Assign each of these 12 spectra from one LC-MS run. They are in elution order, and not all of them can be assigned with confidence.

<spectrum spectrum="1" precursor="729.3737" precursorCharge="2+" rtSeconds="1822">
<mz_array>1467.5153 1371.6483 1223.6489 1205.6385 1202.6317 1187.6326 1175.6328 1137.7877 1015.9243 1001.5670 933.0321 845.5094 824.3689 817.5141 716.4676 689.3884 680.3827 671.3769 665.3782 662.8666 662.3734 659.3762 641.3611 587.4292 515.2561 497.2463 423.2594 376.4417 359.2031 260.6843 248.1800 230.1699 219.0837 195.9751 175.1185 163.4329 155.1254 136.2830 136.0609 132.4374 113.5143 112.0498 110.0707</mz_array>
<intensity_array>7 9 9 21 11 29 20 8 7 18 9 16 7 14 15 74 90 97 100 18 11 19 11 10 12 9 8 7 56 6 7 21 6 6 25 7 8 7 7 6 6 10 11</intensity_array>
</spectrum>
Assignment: [TMT6plex]-K[TMT6plex]EESS[Phospho]PSR
Confidence: probable
Molecular formula: C52[13C]8H103N14[15N]2O23P; Explained intensity: 32%; Observed mass: 1456.733 Da
Annotated peaks: [(175.1185, "y_1"), (359.2031, "y_3"), (587.4292, "b_1"), (716.4676, "b_2"), (845.5094, "b_3"), (515.2561, "y_5-H3PO4"), (1001.5670, "b_5-H3PO4"), (817.5141, "a_3"), (680.3827, "precursor-H3PO4++"), (230.1699, "intact tag")]

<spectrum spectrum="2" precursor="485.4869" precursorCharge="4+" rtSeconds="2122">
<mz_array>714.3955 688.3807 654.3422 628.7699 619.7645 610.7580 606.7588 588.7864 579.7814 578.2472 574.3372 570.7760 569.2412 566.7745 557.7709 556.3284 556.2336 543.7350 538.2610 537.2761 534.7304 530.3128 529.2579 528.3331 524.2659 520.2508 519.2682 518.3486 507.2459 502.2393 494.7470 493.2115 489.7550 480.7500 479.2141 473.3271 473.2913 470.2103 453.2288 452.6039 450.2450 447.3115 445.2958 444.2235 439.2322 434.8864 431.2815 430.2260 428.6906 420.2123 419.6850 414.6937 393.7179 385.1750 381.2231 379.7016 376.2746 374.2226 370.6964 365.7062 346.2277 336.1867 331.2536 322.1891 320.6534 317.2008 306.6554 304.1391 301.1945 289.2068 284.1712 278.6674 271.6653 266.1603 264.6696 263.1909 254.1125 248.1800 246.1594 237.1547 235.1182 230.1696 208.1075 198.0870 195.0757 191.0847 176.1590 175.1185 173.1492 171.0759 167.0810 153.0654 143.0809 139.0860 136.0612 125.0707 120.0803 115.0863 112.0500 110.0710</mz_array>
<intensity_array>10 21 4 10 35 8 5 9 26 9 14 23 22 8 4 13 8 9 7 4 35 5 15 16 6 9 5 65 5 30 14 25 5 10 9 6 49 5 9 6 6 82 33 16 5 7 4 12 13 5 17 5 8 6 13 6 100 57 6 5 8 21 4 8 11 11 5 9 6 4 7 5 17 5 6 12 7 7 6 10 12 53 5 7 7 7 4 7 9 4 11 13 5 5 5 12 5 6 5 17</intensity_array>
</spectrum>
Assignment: [TMT6plex]-SRS[Phospho]ESETSTM[Oxidation]AAK[TMT6plex]
Confidence: probable
Molecular formula: C69[13C]8H134N19[15N]2O32PS; Explained intensity: 41%; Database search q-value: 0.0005; Observed mass: 1937.918 Da
Annotated peaks: [(376.2746, "y_1"), (447.3115, "y_2"), (518.3486, "y_3"), (317.2008, "b_1"), (237.1547, "b_2++"), (320.6534, "b_3++"), (385.1750, "b_4++"), (428.6906, "b_5++"), (493.2115, "b_6++"), (543.7350, "b_7++"), (271.6653, "b_3-H3PO4++"), (336.1867, "b_4-H3PO4++"), (379.7016, "b_5-H3PO4++"), (419.6850, "b_5-H2O++"), (444.2235, "b_6-H3PO4++"), (494.7470, "b_7-H3PO4++"), (534.7304, "b_7-H2O++"), (538.2610, "b_8-H3PO4++"), (578.2472, "b_8-H2O++"), (588.7864, "b_9-H3PO4++"), (628.7699, "b_9-H2O++"), (289.2068, "a_1"), (230.1696, "intact tag")]

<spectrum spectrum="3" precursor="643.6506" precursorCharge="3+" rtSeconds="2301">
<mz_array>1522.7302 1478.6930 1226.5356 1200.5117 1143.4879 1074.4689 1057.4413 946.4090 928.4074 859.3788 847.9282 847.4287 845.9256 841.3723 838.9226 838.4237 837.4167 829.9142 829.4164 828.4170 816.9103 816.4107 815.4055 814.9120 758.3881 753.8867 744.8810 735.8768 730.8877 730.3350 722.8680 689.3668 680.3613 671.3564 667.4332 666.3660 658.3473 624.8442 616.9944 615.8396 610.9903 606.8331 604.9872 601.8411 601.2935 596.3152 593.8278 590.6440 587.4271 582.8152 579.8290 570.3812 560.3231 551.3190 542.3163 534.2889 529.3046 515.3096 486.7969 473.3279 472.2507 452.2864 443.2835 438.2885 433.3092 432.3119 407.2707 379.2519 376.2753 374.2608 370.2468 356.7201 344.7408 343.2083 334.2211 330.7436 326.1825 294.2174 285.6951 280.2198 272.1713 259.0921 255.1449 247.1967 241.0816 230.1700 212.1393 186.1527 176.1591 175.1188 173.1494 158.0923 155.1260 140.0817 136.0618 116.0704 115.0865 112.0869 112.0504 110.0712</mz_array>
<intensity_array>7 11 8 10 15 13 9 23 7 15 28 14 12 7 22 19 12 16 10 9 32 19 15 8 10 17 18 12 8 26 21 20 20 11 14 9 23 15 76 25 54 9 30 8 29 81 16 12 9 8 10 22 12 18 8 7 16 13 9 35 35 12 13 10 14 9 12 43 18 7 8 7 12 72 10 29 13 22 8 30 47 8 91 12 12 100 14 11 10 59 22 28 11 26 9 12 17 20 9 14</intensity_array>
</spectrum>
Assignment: [TMT6plex]-K[TMT6plex]TS[Phospho]QSEEEEAPR
Confidence: confident
Molecular formula: C71[13C]8H132N19[15N]2O32P; Explained intensity: 43%; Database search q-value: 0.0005; Observed mass: 1927.930 Da
Annotated peaks: [(175.1188, "y_1"), (272.1713, "y_2"), (343.2083, "y_3"), (472.2507, "y_4"), (601.2935, "y_5"), (730.3350, "y_6"), (859.3788, "y_7"), (946.4090, "y_8"), (1074.4689, "y_9"), (587.4271, "b_1"), (294.2174, "b_1++"), (344.7408, "b_2++"), (158.0923, "y_1-NH3"), (255.1449, "y_2-NH3"), (326.1825, "y_3-NH3"), (841.3723, "y_7-H2O"), (928.4074, "y_8-H2O"), (1057.4413, "y_9-NH3"), (1143.4879, "y_10-H3PO4"), (379.2519, "b_3-H3PO4++"), (443.2835, "b_4-H3PO4++"), (486.7969, "b_5-H3PO4++"), (551.3190, "b_6-H3PO4++"), (615.8396, "b_7-H3PO4++"), (680.3613, "b_8-H3PO4++"), (744.8810, "b_9-H3PO4++"), (610.9903, "precursor-H3PO4+++"), (112.0869, "R-NH3 immonium"), (230.1700, "intact tag")]

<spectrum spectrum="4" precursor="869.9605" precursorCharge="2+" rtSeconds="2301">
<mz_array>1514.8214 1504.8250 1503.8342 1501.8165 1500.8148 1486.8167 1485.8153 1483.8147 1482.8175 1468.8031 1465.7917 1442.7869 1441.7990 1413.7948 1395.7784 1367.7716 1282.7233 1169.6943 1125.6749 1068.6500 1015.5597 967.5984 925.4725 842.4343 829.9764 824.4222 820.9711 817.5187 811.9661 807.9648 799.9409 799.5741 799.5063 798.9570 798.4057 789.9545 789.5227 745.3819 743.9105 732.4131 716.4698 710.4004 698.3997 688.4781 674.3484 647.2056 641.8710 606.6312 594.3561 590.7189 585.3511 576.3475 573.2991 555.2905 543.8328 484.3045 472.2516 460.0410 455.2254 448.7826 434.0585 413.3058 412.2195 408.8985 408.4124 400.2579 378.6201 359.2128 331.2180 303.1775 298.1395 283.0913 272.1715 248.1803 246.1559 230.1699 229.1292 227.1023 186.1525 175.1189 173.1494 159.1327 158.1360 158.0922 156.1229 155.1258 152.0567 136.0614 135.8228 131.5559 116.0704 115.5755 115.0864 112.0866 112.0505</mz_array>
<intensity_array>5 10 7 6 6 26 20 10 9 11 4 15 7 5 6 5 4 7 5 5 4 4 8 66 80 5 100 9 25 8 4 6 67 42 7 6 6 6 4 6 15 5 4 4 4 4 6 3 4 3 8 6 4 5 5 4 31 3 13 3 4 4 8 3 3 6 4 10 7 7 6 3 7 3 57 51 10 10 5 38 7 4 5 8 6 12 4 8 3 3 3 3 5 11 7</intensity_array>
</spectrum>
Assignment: [TMT6plex]-EK[TMT6plex]T[Phospho]PATTPEAR
Confidence: confident
Molecular formula: C66[13C]8H126N17[15N]2O26P; Explained intensity: 53%; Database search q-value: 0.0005; Observed mass: 1737.906 Da
Annotated peaks: [(175.1189, "y_1"), (246.1559, "y_2"), (472.2516, "y_4"), (573.2991, "y_5"), (674.3484, "y_6"), (745.3819, "y_7"), (842.4343, "y_8"), (359.2128, "b_1"), (716.4698, "b_2"), (158.0922, "y_1-NH3"), (229.1292, "y_2-NH3"), (455.2254, "y_4-NH3"), (555.2905, "y_5-H2O"), (824.4222, "y_8-H2O"), (925.4725, "y_9-H3PO4"), (1282.7233, "y_10-H3PO4"), (641.8710, "y_10-H3PO4++"), (799.5063, "b_3-H3PO4"), (967.5984, "b_5-H3PO4"), (484.3045, "b_5-H3PO4++"), (1068.6500, "b_6-H3PO4"), (1169.6943, "b_7-H3PO4"), (585.3511, "b_7-H3PO4++"), (1395.7784, "b_9-H3PO4"), (698.3997, "b_9-H3PO4++"), (331.2180, "a_1"), (688.4781, "a_2"), (820.9711, "precursor-H3PO4++"), (227.1023, "int. PE"), (298.1395, "int. PEA"), (112.0866, "R-NH3 immonium"), (230.1699, "intact tag")]

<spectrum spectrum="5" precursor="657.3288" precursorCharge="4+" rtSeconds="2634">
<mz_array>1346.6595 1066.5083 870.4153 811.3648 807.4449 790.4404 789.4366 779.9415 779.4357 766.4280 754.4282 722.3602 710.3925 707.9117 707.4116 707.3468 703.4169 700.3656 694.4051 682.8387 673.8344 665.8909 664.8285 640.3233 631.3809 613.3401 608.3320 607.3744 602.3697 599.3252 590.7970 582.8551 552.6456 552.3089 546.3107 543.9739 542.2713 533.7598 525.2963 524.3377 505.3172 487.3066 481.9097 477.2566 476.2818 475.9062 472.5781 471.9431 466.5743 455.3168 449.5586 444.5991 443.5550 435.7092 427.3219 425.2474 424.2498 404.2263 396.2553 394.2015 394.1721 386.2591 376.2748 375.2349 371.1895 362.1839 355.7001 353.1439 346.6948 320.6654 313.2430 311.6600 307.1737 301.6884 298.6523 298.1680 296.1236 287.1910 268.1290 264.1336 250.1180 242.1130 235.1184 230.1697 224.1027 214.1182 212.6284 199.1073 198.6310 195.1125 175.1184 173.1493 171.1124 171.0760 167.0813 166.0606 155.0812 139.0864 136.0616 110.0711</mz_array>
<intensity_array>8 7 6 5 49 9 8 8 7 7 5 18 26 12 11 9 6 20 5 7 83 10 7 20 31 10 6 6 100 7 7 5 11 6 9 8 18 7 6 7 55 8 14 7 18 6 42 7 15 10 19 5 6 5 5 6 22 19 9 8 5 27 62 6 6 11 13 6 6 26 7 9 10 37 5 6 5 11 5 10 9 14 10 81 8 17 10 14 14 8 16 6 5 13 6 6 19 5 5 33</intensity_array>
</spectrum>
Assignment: [TMT6plex]-GHTDTEGRPPS[Phospho]PPPTSTPEK[TMT6plex]
Confidence: confident
Molecular formula: C104[13C]8H179N28[15N]2O40P; Explained intensity: 49%; Observed mass: 2625.286 Da
Annotated peaks: [(376.2748, "y_1"), (505.3172, "y_2"), (602.3697, "y_3"), (301.6884, "y_3++"), (703.4169, "y_4"), (287.1910, "b_1"), (424.2498, "b_2"), (212.6284, "b_2++"), (525.2963, "b_3"), (640.3233, "b_4"), (320.6654, "b_4++"), (371.1895, "b_5++"), (870.4153, "b_6"), (435.7092, "b_6++"), (542.2713, "b_8++"), (590.7970, "b_9++"), (394.2015, "b_9+++"), (487.3066, "y_2-H2O"), (311.6600, "b_4-H2O++"), (362.1839, "b_5-H2O++"), (1066.5083, "b_8-NH3"), (533.7598, "b_8-NH3++"), (1346.6595, "b_11-H3PO4"), (673.8344, "b_11-H3PO4++"), (722.3602, "b_12-H3PO4++"), (811.3648, "b_13-NH3++"), (396.2553, "a_2"), (171.1124, "int. PT-CO"), (195.1125, "int. PP"), (199.1073, "int. PT"), (110.0711, "H immonium"), (230.1697, "intact tag")]

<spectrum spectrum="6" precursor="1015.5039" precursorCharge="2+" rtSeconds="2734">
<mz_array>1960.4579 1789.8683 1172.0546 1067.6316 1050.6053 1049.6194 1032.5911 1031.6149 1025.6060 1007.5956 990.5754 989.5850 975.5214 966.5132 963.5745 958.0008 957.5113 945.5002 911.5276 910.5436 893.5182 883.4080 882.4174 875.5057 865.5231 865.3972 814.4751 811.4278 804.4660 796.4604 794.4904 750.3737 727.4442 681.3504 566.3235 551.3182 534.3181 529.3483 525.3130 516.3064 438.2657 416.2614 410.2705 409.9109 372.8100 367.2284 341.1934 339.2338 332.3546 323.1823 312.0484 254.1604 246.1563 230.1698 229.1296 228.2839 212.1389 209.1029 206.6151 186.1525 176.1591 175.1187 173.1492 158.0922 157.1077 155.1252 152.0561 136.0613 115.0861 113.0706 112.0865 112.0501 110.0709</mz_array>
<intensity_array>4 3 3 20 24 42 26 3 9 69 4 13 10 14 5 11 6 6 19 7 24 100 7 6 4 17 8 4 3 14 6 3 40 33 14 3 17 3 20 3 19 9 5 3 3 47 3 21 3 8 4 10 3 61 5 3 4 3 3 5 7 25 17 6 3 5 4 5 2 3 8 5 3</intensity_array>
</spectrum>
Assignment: [TMT6plex]-HAQDSDPRS[Phospho]PTLGIAR
Confidence: probable
Lower-ranked matches: [TMT6plex]-HAQDS[Phospho]DPRSPTLGIAR [unlikely]
Molecular formula: C79[13C]4H138N26[15N]O30P; Explained intensity: 56%; Observed mass: 2028.993 Da
Annotated peaks (first sequence): [(175.1187, "y_1"), (246.1563, "y_2"), (416.2614, "y_4"), (529.3483, "y_5"), (727.4442, "y_7"), (367.2284, "b_1"), (438.2657, "b_2"), (566.3235, "b_3"), (681.3504, "b_4"), (883.4080, "b_6"), (157.1077, "y_1-H2O"), (158.0922, "y_1-NH3"), (229.1296, "y_2-NH3"), (796.4604, "y_8-H3PO4"), (1049.6194, "y_10-H3PO4"), (525.3130, "y_10-H3PO4++"), (750.3737, "b_5-H2O"), (865.3972, "b_6-H2O"), (339.2338, "a_1"), (410.2705, "a_2"), (966.5132, "precursor-H3PO4++"), (254.1604, "int. PR"), (110.0709, "H immonium"), (112.0865, "R-NH3 immonium"), (230.1698, "intact tag")]

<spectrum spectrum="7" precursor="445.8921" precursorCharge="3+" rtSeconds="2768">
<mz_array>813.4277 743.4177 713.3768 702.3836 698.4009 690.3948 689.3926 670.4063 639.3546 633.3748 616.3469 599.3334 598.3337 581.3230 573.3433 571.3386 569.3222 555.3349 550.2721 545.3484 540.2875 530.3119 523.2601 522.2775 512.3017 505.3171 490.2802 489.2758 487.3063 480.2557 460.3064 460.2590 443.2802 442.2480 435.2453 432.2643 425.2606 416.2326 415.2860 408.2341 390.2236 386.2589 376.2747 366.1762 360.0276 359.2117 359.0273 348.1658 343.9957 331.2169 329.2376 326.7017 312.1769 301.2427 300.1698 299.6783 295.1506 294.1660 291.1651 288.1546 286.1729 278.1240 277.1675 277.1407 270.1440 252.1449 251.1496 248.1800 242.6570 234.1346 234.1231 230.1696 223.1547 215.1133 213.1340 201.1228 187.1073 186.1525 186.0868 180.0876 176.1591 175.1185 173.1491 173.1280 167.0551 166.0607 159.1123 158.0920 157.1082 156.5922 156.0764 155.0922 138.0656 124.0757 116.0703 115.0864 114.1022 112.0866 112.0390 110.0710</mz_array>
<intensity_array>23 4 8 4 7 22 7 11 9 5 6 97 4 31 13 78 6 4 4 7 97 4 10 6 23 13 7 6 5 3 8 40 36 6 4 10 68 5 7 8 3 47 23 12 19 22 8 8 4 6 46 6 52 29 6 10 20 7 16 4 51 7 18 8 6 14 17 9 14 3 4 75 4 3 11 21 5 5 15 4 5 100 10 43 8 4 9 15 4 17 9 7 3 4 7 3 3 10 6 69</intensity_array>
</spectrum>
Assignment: [TMT6plex]-VGGSS[Phospho]VDLHR
Confidence: probable
Lower-ranked matches: [TMT6plex]-VGGS[Phospho]SVDLHR [unlikely]
Molecular formula: C50[13C]4H92N16[15N]O20P; Explained intensity: 55%; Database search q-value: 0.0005; Observed mass: 1334.654 Da
Annotated peaks (first sequence): [(175.1185, "y_1"), (312.1769, "y_2"), (156.5922, "y_2++"), (425.2606, "y_3"), (213.1340, "y_3++"), (540.2875, "y_4"), (639.3546, "y_5"), (329.2376, "b_1"), (386.2589, "b_2"), (443.2802, "b_3"), (530.3119, "b_4"), (157.1082, "y_1-H2O"), (158.0920, "y_1-NH3"), (294.1660, "y_2-H2O"), (295.1506, "y_2-NH3"), (408.2341, "y_3-NH3"), (522.2775, "y_4-H2O"), (523.2601, "y_4-NH3"), (512.3017, "b_4-H2O"), (599.3334, "b_5-H3PO4"), (698.4009, "b_6-H3PO4"), (813.4277, "b_7-H3PO4"), (301.2427, "a_1"), (415.2860, "a_3"), (223.1547, "int. LH-CO"), (251.1496, "int. LH"), (366.1762, "int. DLH"), (110.0710, "H immonium"), (112.0866, "R-NH3 immonium"), (230.1696, "intact tag")]

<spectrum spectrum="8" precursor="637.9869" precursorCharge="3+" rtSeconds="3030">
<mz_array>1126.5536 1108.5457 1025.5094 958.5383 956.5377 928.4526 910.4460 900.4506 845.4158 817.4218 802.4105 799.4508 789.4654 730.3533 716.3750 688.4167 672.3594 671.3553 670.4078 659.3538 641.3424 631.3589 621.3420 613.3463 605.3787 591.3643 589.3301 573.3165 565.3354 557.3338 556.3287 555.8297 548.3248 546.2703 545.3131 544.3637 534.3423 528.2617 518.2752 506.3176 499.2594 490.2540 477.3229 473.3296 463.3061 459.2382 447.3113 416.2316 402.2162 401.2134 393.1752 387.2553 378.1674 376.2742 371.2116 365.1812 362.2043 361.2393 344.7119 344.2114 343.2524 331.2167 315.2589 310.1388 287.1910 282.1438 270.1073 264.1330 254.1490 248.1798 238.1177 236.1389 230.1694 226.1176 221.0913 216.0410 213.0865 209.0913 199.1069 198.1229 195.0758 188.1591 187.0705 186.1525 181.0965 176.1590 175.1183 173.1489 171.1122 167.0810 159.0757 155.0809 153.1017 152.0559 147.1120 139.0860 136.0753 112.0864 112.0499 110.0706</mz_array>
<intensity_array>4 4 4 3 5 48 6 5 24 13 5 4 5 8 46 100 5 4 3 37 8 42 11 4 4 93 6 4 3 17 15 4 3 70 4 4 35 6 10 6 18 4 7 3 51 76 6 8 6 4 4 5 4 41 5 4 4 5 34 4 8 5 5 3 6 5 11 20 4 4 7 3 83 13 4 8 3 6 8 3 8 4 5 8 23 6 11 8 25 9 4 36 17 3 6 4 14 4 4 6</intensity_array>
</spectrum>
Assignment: [TMT6plex]-GGDSIGET[Phospho]PTPGASK[TMT6plex]
Confidence: confident
Molecular formula: C72[13C]8H133N18[15N]2O31P; Explained intensity: 69%; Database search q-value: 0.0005; Observed mass: 1910.939 Da
Annotated peaks: [(376.2742, "y_1"), (463.3061, "y_2"), (534.3423, "y_3"), (591.3643, "y_4"), (688.4167, "y_5"), (344.7119, "y_5++"), (789.4654, "y_6"), (287.1910, "b_1"), (344.2114, "b_2"), (459.2382, "b_3"), (546.2703, "b_4"), (659.3538, "b_5"), (716.3750, "b_6"), (845.4158, "b_7"), (670.4078, "y_5-H2O"), (528.2617, "b_4-H2O"), (641.3424, "b_5-H2O"), (928.4526, "b_8-H3PO4"), (1025.5094, "b_9-H3PO4"), (1126.5536, "b_10-H3PO4"), (518.2752, "a_4"), (631.3589, "a_5"), (817.4218, "a_7"), (155.0809, "int. PG"), (159.0757, "int. AS"), (171.1122, "int. IG"), (181.0965, "int. PT-H2O"), (187.0705, "int. GE"), (199.1069, "int. PT"), (226.1176, "int. PGA"), (230.1694, "intact tag")]

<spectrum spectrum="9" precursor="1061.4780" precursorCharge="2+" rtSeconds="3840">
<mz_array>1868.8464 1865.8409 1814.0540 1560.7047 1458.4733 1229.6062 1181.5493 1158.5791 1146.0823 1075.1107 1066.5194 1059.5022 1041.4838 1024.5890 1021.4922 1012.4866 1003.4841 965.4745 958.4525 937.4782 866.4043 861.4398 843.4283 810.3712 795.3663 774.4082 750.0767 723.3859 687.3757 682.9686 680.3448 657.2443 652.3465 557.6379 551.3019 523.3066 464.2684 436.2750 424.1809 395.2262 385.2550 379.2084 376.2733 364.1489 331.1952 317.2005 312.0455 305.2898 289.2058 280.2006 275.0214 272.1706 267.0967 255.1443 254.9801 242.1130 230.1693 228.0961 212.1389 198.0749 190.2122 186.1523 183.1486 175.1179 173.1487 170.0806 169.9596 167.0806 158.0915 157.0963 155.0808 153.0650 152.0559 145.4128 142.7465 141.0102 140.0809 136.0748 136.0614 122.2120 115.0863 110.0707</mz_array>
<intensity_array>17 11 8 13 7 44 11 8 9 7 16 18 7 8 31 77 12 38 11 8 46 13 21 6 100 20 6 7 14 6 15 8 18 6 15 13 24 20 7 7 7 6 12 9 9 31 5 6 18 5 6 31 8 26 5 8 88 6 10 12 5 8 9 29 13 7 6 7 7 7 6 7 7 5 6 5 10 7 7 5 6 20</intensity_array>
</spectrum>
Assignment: [TMT6plex]-SFSEDAVTDS[Phospho]SGSGTLPR
Confidence: probable
Lower-ranked matches: [TMT6plex]-SFSEDAVTDSS[Phospho]GSGTLPR [unlikely]
Molecular formula: C82[13C]4H138N22[15N]O37P; Explained intensity: 65%; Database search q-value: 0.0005; Observed mass: 2120.941 Da
Annotated peaks (first sequence): [(175.1179, "y_1"), (272.1706, "y_2"), (385.2550, "y_3"), (687.3757, "y_7"), (774.4082, "y_8"), (317.2005, "b_1"), (464.2684, "b_2"), (551.3019, "b_3"), (680.3448, "b_4"), (795.3663, "b_5"), (866.4043, "b_6"), (965.4745, "b_7"), (1066.5194, "b_8"), (1181.5493, "b_9"), (158.0915, "y_1-NH3"), (255.1443, "y_2-NH3"), (843.4283, "y_9-H3PO4"), (958.4525, "y_10-H3PO4"), (1059.5022, "y_11-H3PO4"), (1158.5791, "y_12-H3PO4"), (1229.6062, "y_13-H3PO4"), (1560.7047, "y_16-H3PO4"), (289.2058, "a_1"), (436.2750, "a_2"), (523.3066, "a_3"), (652.3465, "a_4"), (937.4782, "a_7"), (1012.4866, "precursor-H3PO4++"), (364.1489, "int. FSE"), (230.1693, "intact tag")]

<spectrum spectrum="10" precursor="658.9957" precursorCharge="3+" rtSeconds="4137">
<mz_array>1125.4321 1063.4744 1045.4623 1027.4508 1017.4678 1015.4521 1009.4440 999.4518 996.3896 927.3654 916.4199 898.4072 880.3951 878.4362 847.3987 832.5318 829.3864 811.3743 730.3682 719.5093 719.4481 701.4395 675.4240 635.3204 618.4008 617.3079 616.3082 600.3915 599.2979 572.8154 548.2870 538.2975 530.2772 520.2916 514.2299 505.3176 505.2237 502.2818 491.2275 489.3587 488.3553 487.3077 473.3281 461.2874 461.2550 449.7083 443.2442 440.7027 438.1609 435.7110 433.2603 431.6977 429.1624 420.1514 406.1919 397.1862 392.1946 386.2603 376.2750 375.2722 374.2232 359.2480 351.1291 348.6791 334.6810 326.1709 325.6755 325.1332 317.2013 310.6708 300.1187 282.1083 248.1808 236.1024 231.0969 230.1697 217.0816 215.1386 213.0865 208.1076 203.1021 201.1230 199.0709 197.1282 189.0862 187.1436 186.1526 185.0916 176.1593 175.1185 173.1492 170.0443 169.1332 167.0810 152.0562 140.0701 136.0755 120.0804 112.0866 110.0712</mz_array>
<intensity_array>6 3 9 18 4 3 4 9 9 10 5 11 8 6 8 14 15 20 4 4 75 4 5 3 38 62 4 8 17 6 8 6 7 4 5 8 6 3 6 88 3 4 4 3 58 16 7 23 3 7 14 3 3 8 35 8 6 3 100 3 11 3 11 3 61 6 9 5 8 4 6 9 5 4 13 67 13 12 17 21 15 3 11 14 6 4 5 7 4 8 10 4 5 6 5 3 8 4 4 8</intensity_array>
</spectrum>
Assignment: [TMT6plex]-SGSSS[Phospho]PDSEITELK[TMT6plex]
Confidence: probable
Molecular formula: C74[13C]8H138N17[15N]2O34P; Explained intensity: 60%; Observed mass: 1973.965 Da
Annotated peaks: [(376.2750, "y_1"), (489.3587, "y_2"), (618.4008, "y_3"), (719.4481, "y_4"), (832.5318, "y_5"), (317.2013, "b_1"), (374.2232, "b_2"), (461.2550, "b_3"), (548.2870, "b_4"), (927.3654, "b_7"), (359.2480, "y_1-NH3"), (600.3915, "y_3-H2O"), (701.4395, "y_4-H2O"), (443.2442, "b_3-H2O"), (530.2772, "b_4-H2O"), (617.3079, "b_5-H3PO4"), (829.3864, "b_7-H3PO4"), (916.4199, "b_8-H3PO4"), (996.3896, "b_8-H2O"), (1045.4623, "b_9-H3PO4"), (1125.4321, "b_9-H2O"), (433.2603, "a_3"), (520.2916, "a_4"), (185.0916, "int. PD-CO"), (187.1436, "int. IT-CO"), (189.0862, "int. SE-CO"), (197.1282, "int. IT-H2O"), (199.0709, "int. SE-H2O"), (203.1021, "int. TE-CO"), (213.0865, "int. PD"), (215.1386, "int. IT"), (217.0816, "int. SE"), (231.0969, "int. TE"), (282.1083, "int. PDS-H2O"), (300.1187, "int. PDS"), (429.1624, "int. PDSE"), (230.1697, "intact tag")]

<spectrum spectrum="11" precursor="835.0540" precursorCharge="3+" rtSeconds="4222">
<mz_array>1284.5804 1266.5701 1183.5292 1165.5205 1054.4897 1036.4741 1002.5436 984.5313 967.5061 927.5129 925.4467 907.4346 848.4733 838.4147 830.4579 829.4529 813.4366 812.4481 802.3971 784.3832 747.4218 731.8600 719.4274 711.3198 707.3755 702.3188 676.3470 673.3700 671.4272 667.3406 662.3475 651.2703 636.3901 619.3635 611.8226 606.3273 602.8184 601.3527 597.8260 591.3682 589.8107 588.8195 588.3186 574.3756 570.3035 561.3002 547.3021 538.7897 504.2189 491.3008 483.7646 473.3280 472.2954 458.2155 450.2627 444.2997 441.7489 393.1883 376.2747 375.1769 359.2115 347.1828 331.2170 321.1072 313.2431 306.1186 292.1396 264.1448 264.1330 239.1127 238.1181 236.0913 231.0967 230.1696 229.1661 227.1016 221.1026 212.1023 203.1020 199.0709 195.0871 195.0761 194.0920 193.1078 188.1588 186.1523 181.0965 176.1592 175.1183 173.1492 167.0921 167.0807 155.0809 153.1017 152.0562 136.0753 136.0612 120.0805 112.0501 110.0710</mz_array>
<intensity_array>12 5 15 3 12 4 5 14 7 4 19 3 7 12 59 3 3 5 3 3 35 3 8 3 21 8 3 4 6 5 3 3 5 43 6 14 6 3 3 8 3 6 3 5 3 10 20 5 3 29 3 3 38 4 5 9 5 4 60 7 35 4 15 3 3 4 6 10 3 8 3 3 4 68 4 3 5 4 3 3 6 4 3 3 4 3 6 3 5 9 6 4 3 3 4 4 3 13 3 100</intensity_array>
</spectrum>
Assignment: [TMT6plex]-ELFQT[Phospho]PGHTEESMTDDK[TMT6plex]
Confidence: possible
Lower-ranked matches: [TMT6plex]-ELFQTPGHT[Phospho]EESMTDDK[TMT6plex] [possible]
Observed mass: 2502.140 Da
Annotated peaks (first sequence): [(376.2747, "y_1"), (491.3008, "y_2"), (606.3273, "y_3"), (707.3755, "y_4"), (838.4147, "y_5"), (925.4467, "y_6"), (1054.4897, "y_7"), (1183.5292, "y_8"), (1284.5804, "y_9"), (711.3198, "y_10++"), (359.2115, "b_1"), (472.2954, "b_2"), (619.3635, "b_3"), (747.4218, "b_4"), (588.3186, "y_3-H2O"), (907.4346, "y_6-H2O"), (1036.4741, "y_7-H2O"), (1165.5205, "y_8-H2O"), (1266.5701, "y_9-H2O"), (702.3188, "y_10-H2O++"), (601.3527, "b_3-H2O"), (830.4579, "b_5-H3PO4"), (927.5129, "b_6-H3PO4"), (984.5313, "b_7-H3PO4"), (561.3002, "b_8-H3PO4++"), (611.8226, "b_9-H3PO4++"), (676.3470, "b_10-H3PO4++"), (784.3832, "b_12-H3PO4++"), (331.2170, "a_1"), (444.2997, "a_2"), (591.3682, "a_3"), (719.4274, "a_4"), (802.3971, "precursor-H3PO4+++"), (155.0809, "int. PG"), (167.0921, "int. GH-CO"), (195.0871, "int. GH"), (203.1020, "int. TE-CO"), (221.1026, "int. HT-H2O"), (231.0967, "int. TE"), (239.1127, "int. HT"), (292.1396, "int. PGH"), (393.1883, "int. PGHT"), (651.2703, "int. PGHTEE"), (110.0710, "H immonium"), (120.0805, "F immonium"), (230.1696, "intact tag")]

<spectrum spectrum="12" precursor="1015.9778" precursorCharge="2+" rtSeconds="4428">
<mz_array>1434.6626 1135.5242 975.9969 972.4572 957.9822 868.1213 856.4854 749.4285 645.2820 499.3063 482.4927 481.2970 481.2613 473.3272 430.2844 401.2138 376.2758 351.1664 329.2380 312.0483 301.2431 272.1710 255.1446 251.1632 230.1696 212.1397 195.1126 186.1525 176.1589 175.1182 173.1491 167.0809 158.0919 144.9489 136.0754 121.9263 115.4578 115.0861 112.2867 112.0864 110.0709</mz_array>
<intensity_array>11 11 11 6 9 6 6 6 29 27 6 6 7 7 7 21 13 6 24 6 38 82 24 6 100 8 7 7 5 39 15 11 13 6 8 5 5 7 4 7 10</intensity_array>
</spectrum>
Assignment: [TMT6plex]-VTS[Phospho]PTTYVLDEDEPR
Confidence: probable
Molecular formula: C82[13C]4H137N19[15N]O34P; Explained intensity: 71%; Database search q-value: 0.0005; Observed mass: 2029.941 Da
Annotated peaks: [(175.1182, "y_1"), (272.1710, "y_2"), (401.2138, "y_3"), (645.2820, "y_5"), (972.4572, "y_8"), (1135.5242, "y_9"), (1434.6626, "y_12"), (329.2380, "b_1"), (430.2844, "b_2"), (158.0919, "y_1-NH3"), (255.1446, "y_2-NH3"), (499.3063, "b_3-H3PO4"), (301.2431, "a_1"), (112.0864, "R-NH3 immonium"), (136.0754, "Y immonium"), (230.1696, "intact tag")]

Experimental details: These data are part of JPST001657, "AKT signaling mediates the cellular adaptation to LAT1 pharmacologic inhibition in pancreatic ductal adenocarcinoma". Source organism: Homo sapiens. Digested with trypsin. Mass spectrometer used: Q Exactive.